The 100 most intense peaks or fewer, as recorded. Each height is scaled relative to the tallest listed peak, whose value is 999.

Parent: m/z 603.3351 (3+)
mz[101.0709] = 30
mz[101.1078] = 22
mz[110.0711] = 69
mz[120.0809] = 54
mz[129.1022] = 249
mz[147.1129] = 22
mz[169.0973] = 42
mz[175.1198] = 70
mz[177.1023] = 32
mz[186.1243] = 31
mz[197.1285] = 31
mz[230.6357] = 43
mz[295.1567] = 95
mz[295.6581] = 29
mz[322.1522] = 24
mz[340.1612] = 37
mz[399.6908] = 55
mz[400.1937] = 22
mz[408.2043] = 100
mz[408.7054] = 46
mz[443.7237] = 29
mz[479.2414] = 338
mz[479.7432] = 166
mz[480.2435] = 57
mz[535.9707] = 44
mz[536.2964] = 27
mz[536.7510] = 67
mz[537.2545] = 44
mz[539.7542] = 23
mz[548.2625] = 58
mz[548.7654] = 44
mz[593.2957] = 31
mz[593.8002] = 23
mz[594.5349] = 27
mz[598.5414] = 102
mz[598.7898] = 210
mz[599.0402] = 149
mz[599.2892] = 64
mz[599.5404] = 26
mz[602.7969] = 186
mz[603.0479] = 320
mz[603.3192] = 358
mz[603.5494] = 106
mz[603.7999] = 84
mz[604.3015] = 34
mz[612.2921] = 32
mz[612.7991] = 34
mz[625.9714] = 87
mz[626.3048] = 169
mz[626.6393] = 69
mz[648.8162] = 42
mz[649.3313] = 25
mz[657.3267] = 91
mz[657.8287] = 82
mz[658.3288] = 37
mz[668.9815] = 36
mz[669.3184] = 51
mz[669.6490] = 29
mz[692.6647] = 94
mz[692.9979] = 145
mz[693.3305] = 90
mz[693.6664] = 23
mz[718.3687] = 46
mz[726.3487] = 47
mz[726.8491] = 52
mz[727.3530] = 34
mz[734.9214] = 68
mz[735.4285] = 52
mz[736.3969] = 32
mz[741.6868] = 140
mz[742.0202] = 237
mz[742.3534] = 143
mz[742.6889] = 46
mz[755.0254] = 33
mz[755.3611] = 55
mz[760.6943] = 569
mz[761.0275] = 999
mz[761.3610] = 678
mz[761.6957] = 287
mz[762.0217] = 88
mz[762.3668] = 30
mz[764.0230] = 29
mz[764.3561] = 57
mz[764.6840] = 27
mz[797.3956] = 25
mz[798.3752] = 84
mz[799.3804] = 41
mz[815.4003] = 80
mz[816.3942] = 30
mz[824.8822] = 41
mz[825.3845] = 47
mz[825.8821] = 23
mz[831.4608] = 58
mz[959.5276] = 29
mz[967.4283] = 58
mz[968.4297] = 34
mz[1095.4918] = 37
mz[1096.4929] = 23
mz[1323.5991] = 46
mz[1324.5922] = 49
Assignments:
147.11  y1
831.46  y7
959.53  y8
734.92  y13^2
535.97  y14^3
340.16  b3
736.40  b7
129.10  y1-18
322.15  b3-18
101.07  immonium Q
101.11  immonium K
110.07  immonium H
735.43  y13^2 M+1
Proposed peptide: TTHPVISLQEEQKGIK
How sure: 90%
Lower-ranked matches: none in contention
Modifications: none; Calculated monoisotopic mass: 1806.9840 Da; Precursor error: -0.3 ppm; Bond coverage: 6 of 15; From protein: CTP synthase (pyrG, B2ULX0); Order not shown by the fragments: P4-S7, E10-I15

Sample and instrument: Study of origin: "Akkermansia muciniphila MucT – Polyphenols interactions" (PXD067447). The sample was prepared from Akkermansia muciniphila ATCC BAA-835. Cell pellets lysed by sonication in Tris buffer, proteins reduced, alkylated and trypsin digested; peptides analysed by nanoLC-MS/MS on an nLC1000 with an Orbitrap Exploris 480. Sample conditions: strain: MucT (ATCC BAA-835); material: cells; medium: basal medium; treatment: vehicle control; time: 12 h. Peptides were generated by digestion with trypsin. These are HCD spectra acquired on Orbitrap Exploris 480.